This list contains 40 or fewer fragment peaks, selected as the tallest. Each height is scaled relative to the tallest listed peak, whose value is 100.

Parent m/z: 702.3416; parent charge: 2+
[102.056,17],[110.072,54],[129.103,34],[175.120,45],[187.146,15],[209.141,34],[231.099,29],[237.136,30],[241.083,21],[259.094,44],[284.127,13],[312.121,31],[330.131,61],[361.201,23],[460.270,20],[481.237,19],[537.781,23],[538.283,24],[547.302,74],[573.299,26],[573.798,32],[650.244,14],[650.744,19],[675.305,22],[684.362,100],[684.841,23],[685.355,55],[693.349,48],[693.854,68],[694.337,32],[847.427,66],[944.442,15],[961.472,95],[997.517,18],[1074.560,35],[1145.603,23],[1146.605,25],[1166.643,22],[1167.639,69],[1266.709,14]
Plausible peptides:
1. EEALNYHSVWR - 0.99
PTMs: none; Formula: C63H90N18O19; Theoretical neutral mass: 1402.6630 Da; Mass error: +4.0 ppm; Intensity explained: 60%; Bond coverage: 9 of 10; Precursor neutral mass: 1402.669 Da; Order not fixed by the main ion series: none
Fragment matches: y1 = 175.12, y2 = 361.20, y3 = 460.27, y4 = 547.30, y5 = 684.36, y6 = 847.43, y7 = 961.47, y7 2+ = 481.24, y8 = 1074.56, y8 2+ = 537.78, y9 2+ = 573.30, b2 = 259.09, b3 = 330.13, y7-NH3 = 944.44, b2-H2O = 241.08, b3-H2O = 312.12, a1 = 102.06, a2 = 231.10, immonium H = 110.07, y8 2+ isotope = 538.28, y9 2+ isotope = 573.80

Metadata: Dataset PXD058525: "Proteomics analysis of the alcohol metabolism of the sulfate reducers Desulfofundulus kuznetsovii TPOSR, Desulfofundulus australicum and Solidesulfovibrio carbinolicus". Sample conditions: material: cells; genotype: wild type; treatment: electron donor: methanol; dose: 20 mM; medium: sulfate basal medium with cobalt and vitamin B12; time: mid-exponential phase. Protease: trypsin. Acquisition: HCD on Orbitrap Exploris 480.